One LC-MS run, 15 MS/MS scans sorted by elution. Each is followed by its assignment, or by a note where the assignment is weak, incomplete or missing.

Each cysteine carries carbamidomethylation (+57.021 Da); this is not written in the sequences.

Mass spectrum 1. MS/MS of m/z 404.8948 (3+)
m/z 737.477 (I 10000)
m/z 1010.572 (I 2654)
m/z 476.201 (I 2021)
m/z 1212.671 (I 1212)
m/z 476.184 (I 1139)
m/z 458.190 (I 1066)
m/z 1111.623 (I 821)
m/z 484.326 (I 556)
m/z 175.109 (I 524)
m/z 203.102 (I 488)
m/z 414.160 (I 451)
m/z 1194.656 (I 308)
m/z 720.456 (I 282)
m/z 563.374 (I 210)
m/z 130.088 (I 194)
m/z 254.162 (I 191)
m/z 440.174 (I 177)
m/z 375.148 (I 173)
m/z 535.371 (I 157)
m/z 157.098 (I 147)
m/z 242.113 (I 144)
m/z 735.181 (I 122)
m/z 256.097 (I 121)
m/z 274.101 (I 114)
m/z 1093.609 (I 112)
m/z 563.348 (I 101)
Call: TTGTDPRPVIR - high
Taxon: Fasciola hepatica; Order taken from the database: G3-D5, P6-R7, P8-R11
Explained peaks: {"175.109": "a2", "203.102": "b2", "242.113": "b3-H2O", "254.162": "internal PR", "274.101": "internal GTD", "375.148": "internal TGTD", "458.190": "b5-H2O", "476.201": "b5", "484.326": "y4", "720.456": "y6-NH3", "737.477": "y6", "1010.572": "y9", "1093.609": "y10-H2O", "1111.623": "y10", "1212.671": "prec"}

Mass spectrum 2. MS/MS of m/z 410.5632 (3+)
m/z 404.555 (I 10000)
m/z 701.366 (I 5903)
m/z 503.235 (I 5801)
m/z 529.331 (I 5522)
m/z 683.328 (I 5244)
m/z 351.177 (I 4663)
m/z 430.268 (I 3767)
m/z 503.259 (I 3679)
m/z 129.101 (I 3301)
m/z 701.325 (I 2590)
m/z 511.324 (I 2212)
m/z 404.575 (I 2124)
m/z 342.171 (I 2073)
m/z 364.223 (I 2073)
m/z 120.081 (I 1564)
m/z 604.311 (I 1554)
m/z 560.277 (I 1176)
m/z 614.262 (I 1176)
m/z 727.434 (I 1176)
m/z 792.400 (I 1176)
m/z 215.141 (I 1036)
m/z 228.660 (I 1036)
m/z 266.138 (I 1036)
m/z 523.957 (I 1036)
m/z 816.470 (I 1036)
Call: SKTIVPTPDGSK - high
Order taken from the database: S1-I4, P6-T7, P8-K12
Explained peaks: {"129.101": "y1-H2O", "342.171": "y7-H2O++", "351.177": "y7++", "364.223": "b7++", "404.555": "prec-H2O+++", "430.268": "b4", "511.324": "b5-H2O", "529.331": "b5", "683.328": "y7-H2O", "727.434": "b7"}

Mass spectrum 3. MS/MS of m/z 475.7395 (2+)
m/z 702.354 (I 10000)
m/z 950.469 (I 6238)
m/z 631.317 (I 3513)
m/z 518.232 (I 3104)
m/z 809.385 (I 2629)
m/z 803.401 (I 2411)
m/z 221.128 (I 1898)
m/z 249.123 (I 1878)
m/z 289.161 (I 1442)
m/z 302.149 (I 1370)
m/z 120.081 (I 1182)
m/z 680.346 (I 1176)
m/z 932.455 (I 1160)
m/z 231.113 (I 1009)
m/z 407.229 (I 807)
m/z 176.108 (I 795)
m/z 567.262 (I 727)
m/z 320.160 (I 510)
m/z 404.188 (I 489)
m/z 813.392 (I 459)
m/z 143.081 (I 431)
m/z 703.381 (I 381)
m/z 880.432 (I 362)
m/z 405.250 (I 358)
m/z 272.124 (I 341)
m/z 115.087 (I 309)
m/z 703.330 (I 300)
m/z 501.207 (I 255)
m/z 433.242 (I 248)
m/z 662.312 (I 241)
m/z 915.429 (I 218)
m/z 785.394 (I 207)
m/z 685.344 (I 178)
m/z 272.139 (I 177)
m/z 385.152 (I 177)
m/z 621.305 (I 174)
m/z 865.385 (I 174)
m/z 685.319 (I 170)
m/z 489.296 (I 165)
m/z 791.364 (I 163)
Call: FTALNDNR - very high
Taxon: Fasciola hepatica; Order taken from the database: N7-R8
Explained peaks: {"120.081": "imm(F)", "221.128": "a2", "231.113": "b2-H2O", "249.123": "b2", "272.139": "y2-NH3", "289.161": "y2", "302.149": "b3-H2O", "320.160": "b3", "404.188": "y3", "405.250": "a4", "433.242": "b4", "501.207": "y4-NH3", "518.232": "y4", "631.317": "y5", "662.312": "b6", "685.319": "y6-NH3", "702.354": "y6", "785.394": "y7-H2O", "803.401": "y7", "950.469": "prec"}

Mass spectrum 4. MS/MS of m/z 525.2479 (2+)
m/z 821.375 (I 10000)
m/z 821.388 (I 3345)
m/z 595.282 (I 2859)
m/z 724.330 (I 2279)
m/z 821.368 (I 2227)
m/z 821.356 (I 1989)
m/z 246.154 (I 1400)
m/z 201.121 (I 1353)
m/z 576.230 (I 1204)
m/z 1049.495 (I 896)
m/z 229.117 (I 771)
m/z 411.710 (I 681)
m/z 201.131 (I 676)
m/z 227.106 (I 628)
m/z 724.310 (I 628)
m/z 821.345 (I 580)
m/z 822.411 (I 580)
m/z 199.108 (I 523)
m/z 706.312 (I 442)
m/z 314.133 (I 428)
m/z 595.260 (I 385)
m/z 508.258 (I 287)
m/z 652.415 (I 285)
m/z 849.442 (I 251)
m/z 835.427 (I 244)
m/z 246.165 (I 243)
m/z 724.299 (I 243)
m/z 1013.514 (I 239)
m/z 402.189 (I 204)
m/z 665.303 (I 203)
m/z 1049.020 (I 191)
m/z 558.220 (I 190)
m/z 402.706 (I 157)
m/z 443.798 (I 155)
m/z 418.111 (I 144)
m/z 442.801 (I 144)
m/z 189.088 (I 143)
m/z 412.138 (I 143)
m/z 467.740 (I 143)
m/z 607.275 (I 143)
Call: DLPESFDAR - very high
Order taken from the database: F6-D7, A8-R9
Explained peaks: {"201.121": "a2", "229.117": "b2", "246.154": "y2", "314.133": "internal PES", "402.189": "y7-H2O++", "467.740": "y8++", "508.258": "y4", "576.230": "internal PESFD", "595.282": "y5", "706.312": "y6-H2O", "724.330": "y6", "821.375": "y7"}

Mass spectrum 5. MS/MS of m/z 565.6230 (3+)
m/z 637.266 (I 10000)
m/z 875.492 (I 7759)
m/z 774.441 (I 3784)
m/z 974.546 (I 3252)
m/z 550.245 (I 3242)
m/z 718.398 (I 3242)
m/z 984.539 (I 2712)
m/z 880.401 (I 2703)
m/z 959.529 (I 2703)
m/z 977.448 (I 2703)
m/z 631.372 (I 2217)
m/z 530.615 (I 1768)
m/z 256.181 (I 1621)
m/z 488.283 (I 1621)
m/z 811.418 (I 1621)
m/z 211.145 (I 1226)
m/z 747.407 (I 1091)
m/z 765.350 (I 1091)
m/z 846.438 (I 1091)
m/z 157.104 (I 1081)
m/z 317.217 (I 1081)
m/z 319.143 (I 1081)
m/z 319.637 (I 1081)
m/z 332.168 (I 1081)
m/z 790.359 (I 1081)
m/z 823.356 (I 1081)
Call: IKELFSPGSVSCNTR - high
Order taken from the database: I1-S6, G8-S9, C12-R15
Explained peaks: {"319.143": "y5++", "550.245": "y4", "880.401": "y8", "959.529": "b9", "977.448": "y9"}

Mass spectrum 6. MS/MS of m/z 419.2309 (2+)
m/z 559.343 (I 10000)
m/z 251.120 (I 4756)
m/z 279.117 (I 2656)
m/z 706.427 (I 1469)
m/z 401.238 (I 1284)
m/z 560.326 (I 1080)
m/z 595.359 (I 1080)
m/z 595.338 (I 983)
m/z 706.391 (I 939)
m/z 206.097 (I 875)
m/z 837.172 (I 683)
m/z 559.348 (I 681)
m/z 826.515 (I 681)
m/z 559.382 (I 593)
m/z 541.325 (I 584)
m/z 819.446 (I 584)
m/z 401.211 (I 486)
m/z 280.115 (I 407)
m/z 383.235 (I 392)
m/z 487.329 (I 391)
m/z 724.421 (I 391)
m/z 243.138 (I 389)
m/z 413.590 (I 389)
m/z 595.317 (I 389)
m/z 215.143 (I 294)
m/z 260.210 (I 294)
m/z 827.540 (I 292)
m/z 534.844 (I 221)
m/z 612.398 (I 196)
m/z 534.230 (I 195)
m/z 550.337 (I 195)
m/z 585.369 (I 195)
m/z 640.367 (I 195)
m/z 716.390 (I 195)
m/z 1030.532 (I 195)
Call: MFPTLTK - low
Explained peaks: {"251.120": "a2", "279.117": "b2", "541.325": "y5-H2O", "559.343": "y5", "706.427": "y6"}

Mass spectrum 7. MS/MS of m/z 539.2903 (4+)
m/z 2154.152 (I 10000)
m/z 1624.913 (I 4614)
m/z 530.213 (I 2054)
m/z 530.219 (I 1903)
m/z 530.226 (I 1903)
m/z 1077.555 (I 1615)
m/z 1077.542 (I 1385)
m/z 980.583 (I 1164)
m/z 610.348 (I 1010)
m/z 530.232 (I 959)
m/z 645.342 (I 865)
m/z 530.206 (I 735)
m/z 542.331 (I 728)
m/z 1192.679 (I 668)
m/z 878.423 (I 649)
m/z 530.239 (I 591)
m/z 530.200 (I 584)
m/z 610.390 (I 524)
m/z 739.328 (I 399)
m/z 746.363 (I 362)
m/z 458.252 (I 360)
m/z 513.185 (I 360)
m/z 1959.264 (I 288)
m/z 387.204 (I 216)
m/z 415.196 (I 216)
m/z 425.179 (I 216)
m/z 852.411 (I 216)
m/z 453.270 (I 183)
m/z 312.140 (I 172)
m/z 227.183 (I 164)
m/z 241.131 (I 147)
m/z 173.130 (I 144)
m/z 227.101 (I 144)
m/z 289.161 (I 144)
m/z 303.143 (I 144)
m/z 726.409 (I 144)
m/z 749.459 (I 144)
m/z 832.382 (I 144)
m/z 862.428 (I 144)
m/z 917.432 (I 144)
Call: REEDYRIPDTIRPPLQR - high
Taxon: Fasciola hepatica; Order taken from the database: R1-E3, Y5-I7, P8-D9, T10-R17
Explained peaks: {"387.204": "a3", "415.196": "b3", "513.185": "b4-NH3", "530.219": "b4", "980.583": "y8", "1192.679": "y10", "1624.913": "y13"}

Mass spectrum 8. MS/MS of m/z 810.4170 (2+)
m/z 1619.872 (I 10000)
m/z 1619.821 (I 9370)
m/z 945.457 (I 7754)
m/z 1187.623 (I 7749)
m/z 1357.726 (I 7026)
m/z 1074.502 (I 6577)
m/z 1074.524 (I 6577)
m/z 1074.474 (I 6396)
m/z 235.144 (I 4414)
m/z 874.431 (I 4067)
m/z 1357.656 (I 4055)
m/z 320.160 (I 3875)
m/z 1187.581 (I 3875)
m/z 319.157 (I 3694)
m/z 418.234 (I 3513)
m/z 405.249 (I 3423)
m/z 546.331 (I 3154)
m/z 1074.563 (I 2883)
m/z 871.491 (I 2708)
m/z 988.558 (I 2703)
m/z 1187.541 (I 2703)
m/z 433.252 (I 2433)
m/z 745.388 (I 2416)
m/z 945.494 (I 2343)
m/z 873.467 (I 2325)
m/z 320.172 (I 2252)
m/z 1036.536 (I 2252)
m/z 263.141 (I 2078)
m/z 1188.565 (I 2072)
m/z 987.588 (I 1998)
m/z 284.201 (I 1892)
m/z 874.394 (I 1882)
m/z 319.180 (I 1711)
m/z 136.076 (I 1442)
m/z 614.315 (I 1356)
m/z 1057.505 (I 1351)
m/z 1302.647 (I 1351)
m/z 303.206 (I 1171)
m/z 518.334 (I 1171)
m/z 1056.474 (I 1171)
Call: YVGLIEAENNVVDGK - very high
Taxon: Fasciola hepatica; Order taken from the database: Y1-V2, N9-V11, D13-K15
Explained peaks: {"136.076": "imm(Y)", "235.144": "a2", "263.141": "b2", "319.157": "y3", "320.160": "b3", "405.249": "a4", "418.234": "y4", "433.252": "b4", "518.334": "a5", "546.331": "b5", "614.315": "y6-NH3", "745.388": "y7", "874.431": "y8", "945.457": "y9", "1074.502": "y10", "1187.581": "y11"}

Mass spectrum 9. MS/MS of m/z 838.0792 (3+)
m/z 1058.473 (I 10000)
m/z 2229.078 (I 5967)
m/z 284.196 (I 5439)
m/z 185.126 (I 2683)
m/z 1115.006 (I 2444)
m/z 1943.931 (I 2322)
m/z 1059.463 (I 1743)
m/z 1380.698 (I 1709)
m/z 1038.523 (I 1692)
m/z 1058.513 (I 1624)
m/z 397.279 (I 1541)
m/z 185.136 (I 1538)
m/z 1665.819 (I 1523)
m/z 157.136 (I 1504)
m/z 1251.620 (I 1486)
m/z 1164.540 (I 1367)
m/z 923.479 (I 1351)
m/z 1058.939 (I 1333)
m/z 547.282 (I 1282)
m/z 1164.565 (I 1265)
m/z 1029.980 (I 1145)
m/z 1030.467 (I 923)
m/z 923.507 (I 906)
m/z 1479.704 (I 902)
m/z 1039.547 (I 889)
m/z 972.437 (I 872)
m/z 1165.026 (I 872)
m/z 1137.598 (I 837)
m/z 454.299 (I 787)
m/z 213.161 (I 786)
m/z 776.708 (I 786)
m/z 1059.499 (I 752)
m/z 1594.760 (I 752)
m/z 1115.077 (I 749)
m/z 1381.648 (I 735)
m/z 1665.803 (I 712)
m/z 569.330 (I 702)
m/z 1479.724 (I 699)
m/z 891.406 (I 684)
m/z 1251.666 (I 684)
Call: AIVLGDYDADVENVDFTKTEAAR - very high
Order taken from the database: A1-I2, Y7-D8, F16-K18, T19-R23
Explained peaks: {"157.136": "a2", "185.126": "b2", "213.161": "internal IV", "284.196": "b3", "397.279": "b4", "454.299": "b5", "547.282": "y5", "569.330": "b6", "776.708": "y21+++", "923.507": "y8", "972.437": "y17++", "1029.980": "y18++", "1038.523": "y9", "1058.473": "y19++", "1115.006": "y20++", "1137.598": "y10", "1164.565": "y21++", "1251.620": "y11", "1380.698": "y12", "1479.724": "y13", "1594.760": "y14", "1665.803": "y15", "1943.931": "y17"}

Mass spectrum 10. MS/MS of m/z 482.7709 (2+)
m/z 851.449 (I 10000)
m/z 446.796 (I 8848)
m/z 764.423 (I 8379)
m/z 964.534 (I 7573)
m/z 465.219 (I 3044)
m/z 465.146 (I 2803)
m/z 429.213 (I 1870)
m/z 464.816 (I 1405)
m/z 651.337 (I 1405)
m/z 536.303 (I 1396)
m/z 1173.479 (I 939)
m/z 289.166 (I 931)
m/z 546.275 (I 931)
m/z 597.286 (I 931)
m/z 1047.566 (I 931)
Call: ISLDEFIK - very high
Taxon: Fasciola hepatica; Order taken from the database: E5-K8
Explained peaks: {"536.303": "y4", "651.337": "y5", "764.423": "y6", "851.449": "y7", "964.534": "prec"}

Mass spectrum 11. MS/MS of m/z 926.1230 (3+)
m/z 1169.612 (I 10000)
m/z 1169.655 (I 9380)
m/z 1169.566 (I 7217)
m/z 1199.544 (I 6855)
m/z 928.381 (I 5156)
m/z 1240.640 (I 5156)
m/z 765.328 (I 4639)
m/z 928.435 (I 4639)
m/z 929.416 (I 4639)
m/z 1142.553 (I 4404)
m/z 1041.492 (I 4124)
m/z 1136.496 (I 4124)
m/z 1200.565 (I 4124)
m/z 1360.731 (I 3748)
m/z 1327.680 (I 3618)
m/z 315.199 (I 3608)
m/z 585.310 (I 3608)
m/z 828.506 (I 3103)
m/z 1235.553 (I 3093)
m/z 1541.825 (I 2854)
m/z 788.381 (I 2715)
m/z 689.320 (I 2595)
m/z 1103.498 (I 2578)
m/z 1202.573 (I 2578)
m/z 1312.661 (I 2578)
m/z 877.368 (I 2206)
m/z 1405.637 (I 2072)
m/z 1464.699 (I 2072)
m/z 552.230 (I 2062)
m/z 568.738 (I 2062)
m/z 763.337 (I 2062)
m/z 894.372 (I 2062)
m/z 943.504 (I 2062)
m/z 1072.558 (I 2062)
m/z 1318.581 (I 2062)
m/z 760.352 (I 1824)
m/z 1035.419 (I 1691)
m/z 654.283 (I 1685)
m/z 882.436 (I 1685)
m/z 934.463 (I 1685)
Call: SITM(ox)ENAMGNAVTLSAPEDQVNNLLK - moderate; or SITMENAM(ox)GNAVTLSAPEDQVNNLLK - very low
Taxon: Fasciola hepatica
Explained peaks (first sequence): {"585.310": "y10++", "763.337": "b7", "828.506": "y7", "894.372": "b8", "943.504": "y8", "1072.558": "y9", "1169.612": "y10", "1235.553": "b12", "1240.640": "y11", "1318.581": "b13-H2O", "1327.680": "y12", "1541.825": "y14"}

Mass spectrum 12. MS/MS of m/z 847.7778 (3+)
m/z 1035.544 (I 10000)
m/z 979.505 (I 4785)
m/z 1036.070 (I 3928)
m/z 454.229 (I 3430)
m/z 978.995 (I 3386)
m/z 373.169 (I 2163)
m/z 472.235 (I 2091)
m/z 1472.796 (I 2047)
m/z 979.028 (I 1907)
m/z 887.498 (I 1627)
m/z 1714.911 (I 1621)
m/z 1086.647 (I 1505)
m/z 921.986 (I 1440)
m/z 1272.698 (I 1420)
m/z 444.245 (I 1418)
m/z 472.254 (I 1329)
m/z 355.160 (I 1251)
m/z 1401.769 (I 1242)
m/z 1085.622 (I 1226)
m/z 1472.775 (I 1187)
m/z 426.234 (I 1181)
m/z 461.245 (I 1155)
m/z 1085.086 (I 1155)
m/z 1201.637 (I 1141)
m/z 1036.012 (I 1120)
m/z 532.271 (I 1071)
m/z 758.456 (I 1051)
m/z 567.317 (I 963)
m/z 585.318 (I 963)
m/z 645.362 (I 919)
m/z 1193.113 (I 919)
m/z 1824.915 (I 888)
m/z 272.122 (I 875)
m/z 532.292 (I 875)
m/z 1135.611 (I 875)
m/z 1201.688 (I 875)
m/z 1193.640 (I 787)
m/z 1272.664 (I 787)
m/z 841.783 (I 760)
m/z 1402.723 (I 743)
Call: GVDTVINQELAEADAKELLAAGASR - very high
Taxon: Fasciola hepatica; Order taken from the database: G1-V2, E9-L10, A11-E12, A15-K16, A21-R25
Explained peaks: {"272.122": "b3", "355.160": "b4-H2O", "373.169": "b4", "444.245": "y9++", "454.229": "b5-H2O", "461.245": "y5", "472.235": "b5", "532.292": "y6", "567.317": "b6-H2O", "585.318": "b6", "645.362": "y7", "758.456": "y8", "841.783": "prec-H2O+++", "887.498": "y9", "921.986": "y18++", "978.995": "y19++", "979.505": "y19++ isotope", "1035.544": "y20++", "1085.086": "y21++", "1086.647": "y11", "1135.611": "y22++", "1193.113": "y23++", "1201.637": "y12", "1272.698": "y13", "1472.775": "y15", "1714.911": "y17", "1824.915": "y18-H2O"}

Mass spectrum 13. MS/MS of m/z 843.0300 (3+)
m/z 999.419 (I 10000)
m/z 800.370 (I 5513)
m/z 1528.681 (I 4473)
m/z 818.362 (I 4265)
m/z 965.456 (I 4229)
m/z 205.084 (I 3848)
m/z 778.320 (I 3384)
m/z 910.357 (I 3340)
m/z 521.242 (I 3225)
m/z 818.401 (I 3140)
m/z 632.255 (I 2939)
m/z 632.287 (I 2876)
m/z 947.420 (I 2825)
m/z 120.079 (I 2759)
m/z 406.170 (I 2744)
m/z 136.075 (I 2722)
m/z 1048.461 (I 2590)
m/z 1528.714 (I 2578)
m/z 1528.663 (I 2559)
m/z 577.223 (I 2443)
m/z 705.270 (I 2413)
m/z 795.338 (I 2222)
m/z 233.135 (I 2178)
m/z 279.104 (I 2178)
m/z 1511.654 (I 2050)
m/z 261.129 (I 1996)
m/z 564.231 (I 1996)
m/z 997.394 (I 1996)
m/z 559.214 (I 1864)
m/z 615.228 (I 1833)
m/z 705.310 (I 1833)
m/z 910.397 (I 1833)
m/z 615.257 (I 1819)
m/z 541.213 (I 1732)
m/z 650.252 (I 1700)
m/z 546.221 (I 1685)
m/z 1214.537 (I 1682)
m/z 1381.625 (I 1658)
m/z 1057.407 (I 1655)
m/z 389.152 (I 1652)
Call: AESTGMQIFTNSNFPYENQYDA - high
Taxon: Fasciola hepatica; Order taken from the database: A1-M6, Q7-I8, T10-N13, P15-Y20, D21-A22
Explained peaks: {"120.079": "imm(F)", "136.075": "imm(Y)", "205.084": "y2", "559.214": "b6-H2O", "577.223": "b6", "795.338": "internal PYENQY", "800.370": "b8-H2O", "818.362": "b8", "947.420": "b9-H2O", "965.456": "b9", "999.419": "y8", "1048.461": "b10-H2O", "1381.625": "b13", "1511.654": "b14-NH3", "1528.681": "b14"}

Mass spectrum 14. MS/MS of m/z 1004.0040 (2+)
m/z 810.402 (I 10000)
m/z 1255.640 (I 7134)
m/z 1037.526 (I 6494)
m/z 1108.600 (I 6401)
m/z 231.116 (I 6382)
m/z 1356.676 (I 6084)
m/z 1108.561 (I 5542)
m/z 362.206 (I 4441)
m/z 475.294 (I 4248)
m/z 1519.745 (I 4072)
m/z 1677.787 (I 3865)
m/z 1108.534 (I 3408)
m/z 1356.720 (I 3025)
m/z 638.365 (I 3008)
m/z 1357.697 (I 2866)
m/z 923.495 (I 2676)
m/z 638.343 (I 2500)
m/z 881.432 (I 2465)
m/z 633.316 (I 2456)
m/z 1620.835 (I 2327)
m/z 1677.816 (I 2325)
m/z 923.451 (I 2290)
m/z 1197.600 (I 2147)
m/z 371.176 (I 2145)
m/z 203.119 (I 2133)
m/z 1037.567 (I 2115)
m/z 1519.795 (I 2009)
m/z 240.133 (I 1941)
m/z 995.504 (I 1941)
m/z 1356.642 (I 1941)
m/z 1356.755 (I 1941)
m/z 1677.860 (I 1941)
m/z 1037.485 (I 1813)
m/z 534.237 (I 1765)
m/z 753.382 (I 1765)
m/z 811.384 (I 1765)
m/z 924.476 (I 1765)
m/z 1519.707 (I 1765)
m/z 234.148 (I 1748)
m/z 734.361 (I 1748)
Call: VMVGTYTFANIGDYLQSK - high
Taxon: Fasciola hepatica; Order taken from the database: V1-M2, G4-T5, S17-K18
Explained peaks: {"203.119": "a2", "231.116": "b2", "234.148": "y2", "362.206": "y3", "475.294": "y4", "633.316": "b6-H2O", "638.343": "y5", "734.361": "b7-H2O", "753.382": "y6", "810.402": "y7", "881.432": "b8-H2O", "923.495": "y8", "995.504": "prec-NH3++", "1037.526": "y9", "1108.561": "y10", "1197.600": "b11", "1255.640": "y11", "1356.676": "y12", "1519.745": "y13", "1677.816": "y15"}

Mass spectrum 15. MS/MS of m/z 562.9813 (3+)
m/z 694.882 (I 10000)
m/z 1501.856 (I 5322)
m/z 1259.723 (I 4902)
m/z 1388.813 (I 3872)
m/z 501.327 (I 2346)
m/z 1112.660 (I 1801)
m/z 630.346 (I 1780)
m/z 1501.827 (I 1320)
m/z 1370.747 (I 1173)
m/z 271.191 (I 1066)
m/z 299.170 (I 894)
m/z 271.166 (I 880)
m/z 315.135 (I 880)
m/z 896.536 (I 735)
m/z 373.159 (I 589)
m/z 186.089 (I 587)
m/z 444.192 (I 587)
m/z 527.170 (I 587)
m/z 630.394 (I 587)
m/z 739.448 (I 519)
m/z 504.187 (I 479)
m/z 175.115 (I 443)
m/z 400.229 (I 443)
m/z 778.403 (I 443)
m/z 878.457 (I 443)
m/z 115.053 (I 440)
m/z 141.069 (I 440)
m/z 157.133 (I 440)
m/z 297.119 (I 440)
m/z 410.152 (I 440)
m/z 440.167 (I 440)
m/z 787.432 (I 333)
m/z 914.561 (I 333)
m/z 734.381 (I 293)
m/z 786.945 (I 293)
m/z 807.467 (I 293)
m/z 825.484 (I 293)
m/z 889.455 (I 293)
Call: GGAIEFAQALIDLGRR - high
Taxon: Fasciola hepatica; Order taken from the database: A7-D12, L13-R16
Explained peaks: {"186.089": "b3", "299.170": "b4", "501.327": "y4", "694.882": "y12++", "786.945": "y14++", "825.484": "y7-NH3", "896.536": "y8-NH3", "1112.660": "y10", "1259.723": "y11", "1370.747": "y12-H2O", "1501.856": "y13"}

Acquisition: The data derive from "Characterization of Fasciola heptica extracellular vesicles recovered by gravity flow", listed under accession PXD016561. The sample was obtained from Fasciola hepatica. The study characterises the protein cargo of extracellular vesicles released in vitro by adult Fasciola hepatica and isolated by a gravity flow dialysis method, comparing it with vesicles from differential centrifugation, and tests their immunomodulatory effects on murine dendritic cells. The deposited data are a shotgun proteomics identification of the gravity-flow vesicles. Experimental condition: material: extracellular vesicles from excretory-secretory products; time: adult stage, 5 h culture; extract: gravity flow dialysis isolation. enzyme=trypsin.